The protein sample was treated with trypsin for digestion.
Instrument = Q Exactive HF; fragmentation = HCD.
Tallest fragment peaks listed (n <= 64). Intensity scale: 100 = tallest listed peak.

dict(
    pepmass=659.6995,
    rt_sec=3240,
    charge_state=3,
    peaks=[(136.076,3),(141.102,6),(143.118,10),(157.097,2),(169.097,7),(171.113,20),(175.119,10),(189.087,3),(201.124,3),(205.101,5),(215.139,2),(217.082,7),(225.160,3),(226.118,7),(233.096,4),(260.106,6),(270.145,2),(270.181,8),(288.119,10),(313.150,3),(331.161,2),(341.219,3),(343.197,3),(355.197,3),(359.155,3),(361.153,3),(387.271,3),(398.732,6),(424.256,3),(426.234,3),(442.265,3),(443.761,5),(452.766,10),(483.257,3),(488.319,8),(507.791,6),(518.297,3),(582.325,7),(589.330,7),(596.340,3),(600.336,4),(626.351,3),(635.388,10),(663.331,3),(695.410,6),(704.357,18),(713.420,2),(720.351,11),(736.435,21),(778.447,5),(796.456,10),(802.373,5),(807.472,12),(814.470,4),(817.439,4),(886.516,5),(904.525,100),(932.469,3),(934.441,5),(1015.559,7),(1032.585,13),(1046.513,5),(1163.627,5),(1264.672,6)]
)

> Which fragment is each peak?
904.525,y8
736.435,y6
171.113,b2
1032.585,y9
807.472,y7
143.118,a2
796.456,b9-H2O
452.766,y8 2+
175.119,y1
635.388,y5
270.181,b3
488.319,y4
226.118,int(QP)
1015.559,y9-NH3
169.097,int(PA)
260.106,int(MQ)
507.791,y9-H2O 2+
695.410,b8-H2O
1264.672,y11
141.102,int(PA-CO)
1163.627,y10
443.761,y8-H2O 2+
886.516,y8-H2O
205.101,int(TM-CO)
814.470,b9
233.096,int(TM)
600.336,b7
343.197,int(AVAT)
361.153,int(TMQ)
387.271,y3
341.219,b4
442.265,b5
424.256,b5-H2O
713.420,b8
331.161,int(ATGT)
270.145,int(PAT)
215.139,int(TI)

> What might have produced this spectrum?
VAVATGTITMQPATFTLVR, high, 99%

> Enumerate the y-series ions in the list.
y1, y3, y4, y5, y6, y7, y8, y9, y10 and y11.

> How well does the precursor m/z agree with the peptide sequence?
Taking 659.6994 as the calculated m/z, the error equals +0.1 ppm.